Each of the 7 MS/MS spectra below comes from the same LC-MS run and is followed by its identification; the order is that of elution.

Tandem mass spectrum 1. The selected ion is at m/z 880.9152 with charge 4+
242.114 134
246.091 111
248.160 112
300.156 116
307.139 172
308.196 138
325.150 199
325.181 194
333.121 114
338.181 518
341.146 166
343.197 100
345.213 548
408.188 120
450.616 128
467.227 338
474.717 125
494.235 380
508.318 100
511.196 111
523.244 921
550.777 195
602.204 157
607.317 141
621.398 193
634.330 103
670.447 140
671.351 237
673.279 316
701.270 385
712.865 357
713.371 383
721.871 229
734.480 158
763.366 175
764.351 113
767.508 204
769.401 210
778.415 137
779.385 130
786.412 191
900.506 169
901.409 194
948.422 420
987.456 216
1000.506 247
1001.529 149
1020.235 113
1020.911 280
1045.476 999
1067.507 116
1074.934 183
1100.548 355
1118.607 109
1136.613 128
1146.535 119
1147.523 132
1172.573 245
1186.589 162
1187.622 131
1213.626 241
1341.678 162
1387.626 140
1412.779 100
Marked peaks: 248.160 [y2 +TK] | 345.213 [y3 +P] | 764.351 [y6 +C[Carbamidomethyl]C[Carbamidomethyl]V] | 948.422 [y8 +PS] | 474.717 [y8^2] | 1045.476 [y9 +P] | 523.244 [y9^2] | 1146.535 [y10 +T] | 1387.626 [y13 +PGS] | 338.181 [b3 +SHL] | 467.227 [b4 +E] | 987.456 [b9] | 494.235 [b9^2] | 1100.548 [b10 +I] | 550.777 [b10^2] | 1213.626 [b11 +I] | 607.317 [b11^2] | 1341.678 [b12 +Q] | 671.351 [b12^2] | 721.871 [b13^2 +T] | 778.415 [b14^2 +L] | 1067.507 [b19^2] | 763.366 [b21^3 +PG] | 712.865 [b13-18^2] | 713.371 [b13-17^2] | 769.401 [b14-18^2] | 242.114 [int PGS] | 246.091 [int MN] | 333.121 [int MNS] | 343.197 [int IQT] | 602.204 [int PPSC[Carbamidomethyl]C[Carbamidomethyl]] | 634.330 [int PTNHAI] | 701.270 [int PPSC[Carbamidomethyl]C[Carbamidomethyl]V]
What it could be: {"SHLEPTNHAIIQTLMNSMDPGSTPPSC[Carbamidomethyl]C[Carbamidomethyl]VPTK": "99%"}

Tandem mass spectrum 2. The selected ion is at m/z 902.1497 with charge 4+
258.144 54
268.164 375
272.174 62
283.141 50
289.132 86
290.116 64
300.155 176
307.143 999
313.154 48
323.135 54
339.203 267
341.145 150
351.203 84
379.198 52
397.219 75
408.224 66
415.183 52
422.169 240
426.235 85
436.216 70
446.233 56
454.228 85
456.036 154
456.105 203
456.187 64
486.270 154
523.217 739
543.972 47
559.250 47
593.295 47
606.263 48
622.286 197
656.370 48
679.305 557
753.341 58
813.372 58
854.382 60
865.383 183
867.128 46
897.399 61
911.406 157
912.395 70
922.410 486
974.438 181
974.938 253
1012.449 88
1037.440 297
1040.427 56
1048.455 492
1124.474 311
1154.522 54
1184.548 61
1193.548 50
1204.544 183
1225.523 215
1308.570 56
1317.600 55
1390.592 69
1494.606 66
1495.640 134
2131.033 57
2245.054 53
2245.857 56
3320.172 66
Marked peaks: 307.143 [y2 +C[Carbamidomethyl]K] | 422.169 [y3 +D] | 523.217 [y4 +T] | 622.286 [y5 +V] | 679.305 [y6 +G] | 865.383 [y7 +W] | 922.410 [y8 +G] | 1037.440 [y9 +N[Deamidated]] | 1124.474 [y10 +S] | 1225.523 [y11 +T] | 341.145 [b4] | 454.228 [b5 +I] | 897.399 [b16^2] | 289.132 [y2-18] | 290.116 [y2-17] | 323.135 [b4-18] | 436.216 [b5-18] | 974.438 [b18-18^2] | 974.938 [b18-17^2] | 426.235 [a5] | 258.144 [int GVT] | 268.164 [int GPI]
What it could be: {"GEGPIWLDNLHC[Carbamidomethyl]TGNEATLAAC[Carbamidomethyl]TSN[Deamidated]GWGVTDC[Carbamidomethyl]K": "90%"}

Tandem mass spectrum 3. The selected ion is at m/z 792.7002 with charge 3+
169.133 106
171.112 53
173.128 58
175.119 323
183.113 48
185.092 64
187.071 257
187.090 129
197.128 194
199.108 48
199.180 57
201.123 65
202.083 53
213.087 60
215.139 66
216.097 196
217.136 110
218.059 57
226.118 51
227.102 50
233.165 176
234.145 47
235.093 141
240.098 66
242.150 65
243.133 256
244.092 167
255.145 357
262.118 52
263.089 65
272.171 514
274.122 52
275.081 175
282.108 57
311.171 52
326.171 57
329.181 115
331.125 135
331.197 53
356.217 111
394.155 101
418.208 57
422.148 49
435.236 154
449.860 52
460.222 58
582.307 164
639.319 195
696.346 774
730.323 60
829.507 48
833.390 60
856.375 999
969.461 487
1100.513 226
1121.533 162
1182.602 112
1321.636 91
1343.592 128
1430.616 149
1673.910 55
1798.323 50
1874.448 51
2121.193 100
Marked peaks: 175.119 [y1 +R] | 272.171 [y2 +P] | 435.236 [y3 +Y] | 582.307 [y4 +F] | 639.319 [y5 +G] | 696.346 [y6 +G] | 856.375 [y7 +C[Carbamidomethyl]] | 969.461 [y8 +L] | 1100.513 [y9 +M] | 1343.592 [y12 +GGE] | 1430.616 [y13 +S] | 263.089 [b2 +MM] | 833.390 [b7] | 255.145 [y2-17] | 418.208 [y3-17] | 235.093 [a2] | 173.128 [int LS-28] | 183.113 [int LS-18] | 187.071 [int GE] | 201.123 [int LS] | 202.083 [int SGG] | 215.139 [int LE-28] | 216.097 [int SQ] | 218.059 [int C[Carbamidomethyl]G] | 242.150 [int QL] | 243.133 [int LE] | 244.092 [int GGE] | 262.118 [int GGF] | 274.122 [int LC[Carbamidomethyl]] | 275.081 [int C[Carbamidomethyl]GG] | 311.171 [int SQL-18] | 329.181 [int SQL] | 331.125 [int SGGE] | 356.217 [int LEL] | 422.148 [int C[Carbamidomethyl]GGF] | 460.222 [int MSQL]
What it could be: {"MMSQLELLSGGEMLC[Carbamidomethyl]GGFYPR": "99%"}

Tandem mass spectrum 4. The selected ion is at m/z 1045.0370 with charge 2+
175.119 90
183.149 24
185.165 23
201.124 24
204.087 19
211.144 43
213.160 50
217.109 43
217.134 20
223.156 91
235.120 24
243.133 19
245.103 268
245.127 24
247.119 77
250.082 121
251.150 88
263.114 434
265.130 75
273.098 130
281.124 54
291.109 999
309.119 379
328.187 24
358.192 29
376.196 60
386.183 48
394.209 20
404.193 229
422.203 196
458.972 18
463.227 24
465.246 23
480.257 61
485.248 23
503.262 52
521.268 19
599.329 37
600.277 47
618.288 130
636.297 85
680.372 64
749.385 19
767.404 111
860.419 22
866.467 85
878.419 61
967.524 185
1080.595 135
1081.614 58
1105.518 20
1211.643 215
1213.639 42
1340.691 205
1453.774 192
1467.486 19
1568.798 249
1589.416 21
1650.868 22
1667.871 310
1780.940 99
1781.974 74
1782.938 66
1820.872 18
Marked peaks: 175.119 [y1 +R] | 480.257 [y4 +GTF] | 680.372 [y6 +SI] | 767.404 [y7 +S] | 866.467 [y8 +V] | 967.524 [y9 +T] | 1080.595 [y10 +L] | 1211.643 [y11 +M] | 1340.691 [y12 +E] | 1453.774 [y13 +L] | 1568.798 [y14 +D] | 1667.871 [y15 +V] | 1780.940 [y16 +I] | 309.119 [b2 +[Acetyl]-EH] | 422.203 [b3 +I] | 521.268 [b4 +V] | 636.297 [b5 +D] | 749.385 [b6 +L] | 878.419 [b7 +E] | 463.227 [y4-17] | 291.109 [b2-18] | 404.193 [b3-18] | 503.262 [b4-18] | 618.288 [b5-18] | 860.419 [b7-18] | 281.124 [a2] | 394.209 [a3] | 185.165 [int IV-28] | 201.124 [int TV] | 213.160 [int IV] | 223.156 [int HI-28] | 243.133 [int LE] | 251.150 [int HI] | 328.187 [int IVD] | 465.246 [int HIVD]
What it could be: {"[Acetyl]-EHIVDLEMLTVSSIGTFR": "99%"}

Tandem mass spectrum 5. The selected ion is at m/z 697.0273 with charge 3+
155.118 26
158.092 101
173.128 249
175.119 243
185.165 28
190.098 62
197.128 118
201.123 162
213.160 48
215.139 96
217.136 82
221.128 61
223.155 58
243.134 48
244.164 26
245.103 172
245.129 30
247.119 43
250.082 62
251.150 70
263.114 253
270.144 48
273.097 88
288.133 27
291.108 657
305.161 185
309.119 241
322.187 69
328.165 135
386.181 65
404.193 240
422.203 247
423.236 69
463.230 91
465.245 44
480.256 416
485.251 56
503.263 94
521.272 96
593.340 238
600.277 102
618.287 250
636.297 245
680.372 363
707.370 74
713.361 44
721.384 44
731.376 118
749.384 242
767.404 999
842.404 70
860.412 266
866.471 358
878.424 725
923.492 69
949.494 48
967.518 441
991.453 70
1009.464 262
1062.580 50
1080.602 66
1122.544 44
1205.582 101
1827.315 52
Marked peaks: 175.119 [y1 +R] | 322.187 [y2 +F] | 423.236 [y3 +T] | 480.256 [y4 +G] | 593.340 [y5 +I] | 680.372 [y6 +S] | 767.404 [y7 +S] | 866.471 [y8 +V] | 967.518 [y9 +T] | 1080.602 [y10 +L] | 309.119 [b2 +[Acetyl]-EH] | 422.203 [b3 +I] | 521.272 [b4 +V] | 636.297 [b5 +D] | 749.384 [b6 +L] | 878.424 [b7 +E] | 1009.464 [b8 +M] | 1122.544 [b9 +L] | 158.092 [y1-17] | 305.161 [y2-17] | 463.230 [y4-17] | 291.108 [b2-18] | 404.193 [b3-18] | 503.263 [b4-18] | 618.287 [b5-18] | 731.376 [b6-18] | 860.412 [b7-18] | 991.453 [b8-18] | 1205.582 [b10-18] | 721.384 [a6] | 173.128 [int TV-28] | 185.165 [int IV-28] | 197.128 [int LT-18] | 201.123 [int TV] | 213.160 [int IV] | 215.139 [int LT] | 223.155 [int HI-28] | 243.134 [int LE] | 251.150 [int HI] | 465.245 [int HIVD]
What it could be: {"[Acetyl]-EHIVDLEMLTVSSIGTFR": "99%"}

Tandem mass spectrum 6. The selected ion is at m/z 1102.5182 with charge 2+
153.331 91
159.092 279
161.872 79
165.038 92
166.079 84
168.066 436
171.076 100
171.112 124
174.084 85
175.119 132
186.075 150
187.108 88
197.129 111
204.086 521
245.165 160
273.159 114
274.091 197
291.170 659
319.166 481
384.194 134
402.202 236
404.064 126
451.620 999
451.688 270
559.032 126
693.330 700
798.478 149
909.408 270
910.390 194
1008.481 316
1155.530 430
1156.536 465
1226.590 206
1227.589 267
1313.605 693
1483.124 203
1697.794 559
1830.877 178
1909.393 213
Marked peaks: 175.119 [y1 +R] | 693.330 [y6] | 909.408 [y8 +TD] | 1008.481 [y9 +V] | 1155.530 [y10 +F] | 1226.590 [y11 +A] | 1313.605 [y12 +S] | 1697.794 [y15 +PTW] | 319.166 [b2 +[Acetyl]-IY] | 402.202 [b3-18] | 291.170 [a2] | 159.092 [imm W] | 1156.536 [y10 iso1] | 1227.589 [y11 iso1]
What it could be: {"[Acetyl]-IYTSPTWSAFVTDSSWSAR": "99%"}

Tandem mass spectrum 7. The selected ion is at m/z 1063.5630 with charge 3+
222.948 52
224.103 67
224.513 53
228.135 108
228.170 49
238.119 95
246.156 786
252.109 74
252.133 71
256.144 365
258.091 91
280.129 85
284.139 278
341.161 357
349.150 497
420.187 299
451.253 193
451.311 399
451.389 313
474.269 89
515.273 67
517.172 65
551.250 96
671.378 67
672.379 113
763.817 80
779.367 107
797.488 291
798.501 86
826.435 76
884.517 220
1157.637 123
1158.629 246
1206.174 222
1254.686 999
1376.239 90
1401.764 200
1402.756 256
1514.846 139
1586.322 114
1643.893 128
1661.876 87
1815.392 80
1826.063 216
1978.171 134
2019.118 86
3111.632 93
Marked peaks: 246.156 [y2 +AR] | 474.269 [y4 +LD] | 797.488 [y7 +PLL] | 884.517 [y8 +S] | 1157.637 [y10 +C[Carbamidomethyl]L] | 1254.686 [y11 +P] | 1401.764 [y12 +F] | 1514.846 [y13 +L] | 1206.174 [y22^2] | 1376.239 [y25^2 +PWG] | 280.129 [b3 +[Gln->pyro-Glu]-QAP] | 1402.756 [y26-18^2] | 349.150 [b4-18] | 420.187 [b5-18] | 252.133 [a3] | 228.135 [int VQ] | 256.144 [int PW-28] | 258.091 [int PC[Carbamidomethyl]] | 284.139 [int PW] | 341.161 [int PWG]
What it could be: {"[Gln->pyro-Glu]-QAPSAPWGPPAGPLHVQLFPC[Carbamidomethyl]LSPLLLDAR": "90%"}

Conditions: Species: Homo sapiens. The sample: health: Merkel cell carcinoma; material: extracellular vesicles (exosomes) from cell culture; strain: MCC13. Digested with trypsin. Precursor fragmentation: HCD.